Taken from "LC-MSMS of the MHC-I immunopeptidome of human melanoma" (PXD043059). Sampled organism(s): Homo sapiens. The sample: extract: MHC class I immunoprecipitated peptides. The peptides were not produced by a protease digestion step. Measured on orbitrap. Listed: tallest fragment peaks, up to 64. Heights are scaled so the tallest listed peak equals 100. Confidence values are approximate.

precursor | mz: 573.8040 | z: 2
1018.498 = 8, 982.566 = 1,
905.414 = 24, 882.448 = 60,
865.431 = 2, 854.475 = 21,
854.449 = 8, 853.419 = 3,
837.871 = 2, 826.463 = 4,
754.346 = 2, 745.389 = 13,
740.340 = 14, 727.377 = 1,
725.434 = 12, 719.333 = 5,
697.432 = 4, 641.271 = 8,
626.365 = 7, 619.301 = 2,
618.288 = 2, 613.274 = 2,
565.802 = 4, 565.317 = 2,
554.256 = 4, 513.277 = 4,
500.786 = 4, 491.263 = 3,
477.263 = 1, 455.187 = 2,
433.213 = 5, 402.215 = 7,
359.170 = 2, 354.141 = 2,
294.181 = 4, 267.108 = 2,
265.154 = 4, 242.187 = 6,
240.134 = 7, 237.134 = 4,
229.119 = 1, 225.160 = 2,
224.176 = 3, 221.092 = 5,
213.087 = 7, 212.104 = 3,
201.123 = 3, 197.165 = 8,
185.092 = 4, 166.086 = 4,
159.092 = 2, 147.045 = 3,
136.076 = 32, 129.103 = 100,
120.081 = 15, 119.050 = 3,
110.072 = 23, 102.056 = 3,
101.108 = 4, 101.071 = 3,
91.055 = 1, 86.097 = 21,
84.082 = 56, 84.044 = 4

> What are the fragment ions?
882.448: b7
84.082: imm. K-NH3
905.414: y7
110.072: imm. H
86.097: imm. L/I
120.081: imm. F
745.389: b6
1018.498: y8
854.449: a7
402.215: y3
242.187: b2
433.213: b7-NH3++
719.333: y6
101.108: a1
265.154: y2
84.044: imm. E-H2O
166.086: y1
102.056: imm. E
491.263: b8++
224.176: b2-H2O
225.160: b2-NH3
455.187: int TSEH
618.288: y5
354.141: int SEH
865.431: b7-NH3
159.092: imm. W
727.377: b6-H2O

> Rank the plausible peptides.
- KIWTSEHVF	near certain

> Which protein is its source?
PRELI domain containing protein 3B (PRELID3B, Q9Y3B1), residues 2 to 10.

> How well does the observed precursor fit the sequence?
m/z calculated: 573.8007. Resulting error: +5.7 ppm.

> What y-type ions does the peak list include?
y1, y2, y3, y5, y6, y7 and y8.

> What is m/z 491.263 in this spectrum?
The signal at m/z 491.263 corresponds to b8++, namely the first 8 residues (KIWTSEHV), charge 2+.